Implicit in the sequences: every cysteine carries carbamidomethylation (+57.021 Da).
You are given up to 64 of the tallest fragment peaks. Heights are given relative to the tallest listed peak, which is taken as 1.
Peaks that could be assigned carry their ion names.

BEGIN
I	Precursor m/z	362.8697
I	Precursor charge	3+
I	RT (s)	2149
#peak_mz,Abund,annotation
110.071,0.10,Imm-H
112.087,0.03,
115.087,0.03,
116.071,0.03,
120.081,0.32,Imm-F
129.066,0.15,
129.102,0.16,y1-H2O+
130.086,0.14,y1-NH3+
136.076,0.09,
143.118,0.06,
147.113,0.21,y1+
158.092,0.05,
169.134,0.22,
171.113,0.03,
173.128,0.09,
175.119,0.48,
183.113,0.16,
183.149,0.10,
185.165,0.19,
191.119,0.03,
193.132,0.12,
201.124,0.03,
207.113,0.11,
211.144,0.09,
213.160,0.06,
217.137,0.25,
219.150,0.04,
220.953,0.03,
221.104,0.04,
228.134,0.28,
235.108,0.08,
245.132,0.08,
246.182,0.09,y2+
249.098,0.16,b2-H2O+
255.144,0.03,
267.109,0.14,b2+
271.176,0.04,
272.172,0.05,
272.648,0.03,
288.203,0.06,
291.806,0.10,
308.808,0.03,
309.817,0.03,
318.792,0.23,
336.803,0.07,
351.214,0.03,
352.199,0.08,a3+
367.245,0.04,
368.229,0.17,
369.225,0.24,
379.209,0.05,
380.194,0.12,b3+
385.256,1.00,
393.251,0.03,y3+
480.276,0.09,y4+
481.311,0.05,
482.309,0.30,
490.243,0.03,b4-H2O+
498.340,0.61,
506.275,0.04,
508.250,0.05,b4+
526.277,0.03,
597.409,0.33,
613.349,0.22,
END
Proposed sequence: EHLQVSFVK
Match probability: 99%
PTMs: none; Elemental formula: C50H79N13O14; Calculated monoisotopic mass: 1085.5869 Da; Mass error: +0.3 ppm; Intensity explained: 20%; Bonds covered: 7 of 8; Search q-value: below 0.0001; Observed mass: 1085.587 Da

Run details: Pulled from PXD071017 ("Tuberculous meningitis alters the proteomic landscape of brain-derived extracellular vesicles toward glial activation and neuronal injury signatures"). organism=Oryctolagus cuniculus. Enzyme: trypsin. Recorded on Orbitrap Exploris 240.